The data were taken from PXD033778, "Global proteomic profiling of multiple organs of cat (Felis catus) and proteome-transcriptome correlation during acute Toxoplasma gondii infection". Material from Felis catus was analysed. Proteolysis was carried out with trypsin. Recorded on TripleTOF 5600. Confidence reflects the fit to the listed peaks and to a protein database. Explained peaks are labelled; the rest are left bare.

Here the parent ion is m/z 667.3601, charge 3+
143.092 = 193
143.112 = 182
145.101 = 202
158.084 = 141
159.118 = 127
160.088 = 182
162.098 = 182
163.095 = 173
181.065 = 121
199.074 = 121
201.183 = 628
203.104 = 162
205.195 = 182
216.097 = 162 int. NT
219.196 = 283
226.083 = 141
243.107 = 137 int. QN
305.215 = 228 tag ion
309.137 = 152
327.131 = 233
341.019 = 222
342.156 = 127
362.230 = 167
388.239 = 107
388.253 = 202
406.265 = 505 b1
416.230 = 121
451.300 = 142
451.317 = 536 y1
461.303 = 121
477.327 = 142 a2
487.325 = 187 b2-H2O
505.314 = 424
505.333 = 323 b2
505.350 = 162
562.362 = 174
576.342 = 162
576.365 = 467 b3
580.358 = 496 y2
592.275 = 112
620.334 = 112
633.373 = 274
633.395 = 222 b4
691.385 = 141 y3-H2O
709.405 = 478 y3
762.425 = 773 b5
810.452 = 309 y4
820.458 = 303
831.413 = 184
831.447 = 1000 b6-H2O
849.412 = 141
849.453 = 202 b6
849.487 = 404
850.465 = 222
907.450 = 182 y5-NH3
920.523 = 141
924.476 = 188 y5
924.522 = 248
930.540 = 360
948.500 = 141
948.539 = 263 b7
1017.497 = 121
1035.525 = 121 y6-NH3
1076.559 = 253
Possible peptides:
#1 [iTRAQ8plex]-TVAGESVQNTEEK[iTRAQ8plex] [0.99]
Modifications: an iTRAQ 8-plex tag on the N-terminus and an iTRAQ 8-plex tag on K13; Molecular formula: C70[13C]14H142N22[15N]2O31; Theoretical neutral mass: 1999.0683 Da; Explained intensity: 45%; Cleavages seen: 12 of 12; Source protein: Immunoglobulin V-set domain-containing protein (PILRA, A0ABI7WDM2); Location: 221-233; Precursor neutral mass: 1999.058 Da